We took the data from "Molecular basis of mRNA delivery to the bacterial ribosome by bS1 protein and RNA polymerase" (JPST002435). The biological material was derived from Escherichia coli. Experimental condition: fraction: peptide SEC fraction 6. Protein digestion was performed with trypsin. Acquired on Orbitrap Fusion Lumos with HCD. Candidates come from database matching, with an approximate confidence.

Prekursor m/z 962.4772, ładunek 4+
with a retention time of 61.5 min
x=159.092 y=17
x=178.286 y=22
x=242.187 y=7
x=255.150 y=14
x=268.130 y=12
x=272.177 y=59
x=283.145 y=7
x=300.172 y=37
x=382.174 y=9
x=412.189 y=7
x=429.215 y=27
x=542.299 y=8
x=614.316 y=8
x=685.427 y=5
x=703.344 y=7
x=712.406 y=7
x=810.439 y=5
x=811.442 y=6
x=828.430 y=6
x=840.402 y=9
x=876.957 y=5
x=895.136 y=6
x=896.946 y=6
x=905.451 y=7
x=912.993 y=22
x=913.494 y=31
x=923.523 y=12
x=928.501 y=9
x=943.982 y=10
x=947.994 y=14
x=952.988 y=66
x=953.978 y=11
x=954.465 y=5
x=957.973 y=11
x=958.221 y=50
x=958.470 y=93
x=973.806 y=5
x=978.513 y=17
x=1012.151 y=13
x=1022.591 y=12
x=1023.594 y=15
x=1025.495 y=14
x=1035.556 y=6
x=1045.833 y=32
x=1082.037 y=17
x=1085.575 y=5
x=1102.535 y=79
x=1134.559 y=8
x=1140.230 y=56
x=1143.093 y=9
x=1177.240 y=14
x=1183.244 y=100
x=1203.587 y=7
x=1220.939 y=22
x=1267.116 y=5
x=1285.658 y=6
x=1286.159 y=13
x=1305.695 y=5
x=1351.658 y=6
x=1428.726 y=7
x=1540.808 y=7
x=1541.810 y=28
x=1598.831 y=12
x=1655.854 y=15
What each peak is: 703.344: y(5); 1351.658: y(10); 840.402: y(13)++ +AEQ; 896.946: y(14)++ +L; 1025.495: y(16)++ +EQ; 1082.037: y(17)++ +L; 1267.116: y(20)++ +QNQ; 973.806: y(23)+++ +EEK; 1012.151: y(24)+++ +D; 1045.833: y(25)+++ +T; 1102.535: y(27)+++ +GL; 1140.230: y(28)+++ +L; 1183.244: y(29)+++ +E; 1220.939: y(30)+++ +L; 300.172: b(2) +WL; 429.215: b(3) +E; 542.299: b(4) +L; 712.406: b(6) +GL; 272.177: a(2); 957.973: parent-H2O++++; 958.221: parent-NH3++++; 242.187: internal-LK; 159.092: imm(W); 958.470: parent-NH3++++ isotope
Top candidate: WLELGLTDEEKQNQLEQLAEQYDELKHE[+14.0157]FEK
Chance of being right: 20%
Not ruled out: WLELGLTDEEKQNQLEQLAEQYDELKHEFE[+14.0157]K, 20%; other, 60%
The doubt is over which residue is modified.
Measured neutral mass: 3845.880 Da